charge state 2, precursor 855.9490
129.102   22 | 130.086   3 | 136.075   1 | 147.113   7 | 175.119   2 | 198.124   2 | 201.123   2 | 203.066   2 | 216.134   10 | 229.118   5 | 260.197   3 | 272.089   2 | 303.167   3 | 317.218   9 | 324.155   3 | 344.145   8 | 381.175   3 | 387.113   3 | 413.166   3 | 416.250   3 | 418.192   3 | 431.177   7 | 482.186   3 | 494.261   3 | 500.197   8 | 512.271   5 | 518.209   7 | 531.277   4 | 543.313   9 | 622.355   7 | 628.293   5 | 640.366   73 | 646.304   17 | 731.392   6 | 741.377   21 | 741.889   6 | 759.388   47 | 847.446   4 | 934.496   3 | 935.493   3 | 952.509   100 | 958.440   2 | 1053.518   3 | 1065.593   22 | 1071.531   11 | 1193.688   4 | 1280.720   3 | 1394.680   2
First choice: LDDSSKLPSQPPEGLK
Match confidence: 99%
Elemental formula: C74H123N19O27
Monoisotopic mass: 1709.8836 Da
Intensity explained: 95%
Cleavages seen: 11 of 15
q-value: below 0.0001
Order not fixed by the main ion series: L1-D2, P8-Q10, P12-E13
Explained peaks:
129.102   22 "y1-H2O" | 130.086   3 "y1-NH3" | 136.075   1 "unknown" | 147.113   7 "y1" | 175.119   2 "unknown" | 198.124   2 "int SK-H2O" | 201.123   2 "a2" | 203.066   2 "int DS" | 216.134   10 "int SK" | 229.118   5 "b2" | 260.197   3 "y2" | 272.089   2 "unknown" | 303.167   3 "int SSK" | 317.218   9 "y3" | 324.155   3 "int PPE" | 344.145   8 "b3" | 381.175   3 "int PPEG" | 387.113   3 "unknown" | 413.166   3 "b4-H2O" | 416.250   3 "int SSKL" | 418.192   3 "int DSSK" | 431.177   7 "b4" | 482.186   3 "unknown" | 494.261   3 "int PPEGL" | 500.197   8 "b5-H2O" | 512.271   5 "unknown" | 518.209   7 "b5" | 531.277   4 "unknown" | 543.313   9 "y5" | 622.355   7 "y6-H2O" | 628.293   5 "b6-H2O" | 640.366   73 "y6" | 646.304   17 "b6" | 731.392   6 "a7" | 741.377   21 "b7-H2O" | 741.889   6 "y14 2+" | 759.388   47 "b7" | 847.446   4 "unknown" | 934.496   3 "y9-H2O" | 935.493   3 "y9-H2O M+1" | 952.509   100 "y9" | 958.440   2 "unknown" | 1053.518   3 "b10-H2O" | 1065.593   22 "y10" | 1071.531   11 "b10" | 1193.688   4 "y11" | 1280.720   3 "y12" | 1394.680   2 "b13"

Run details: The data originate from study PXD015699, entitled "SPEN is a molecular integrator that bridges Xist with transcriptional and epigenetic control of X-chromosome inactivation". Taxon: Mus musculus. Experimental condition: material: nuclear extract; extract: GFP-trap immunoprecipitate. The proteins were cleaved with trypsin. These are HCD spectra acquired on Q Exactive HF-X.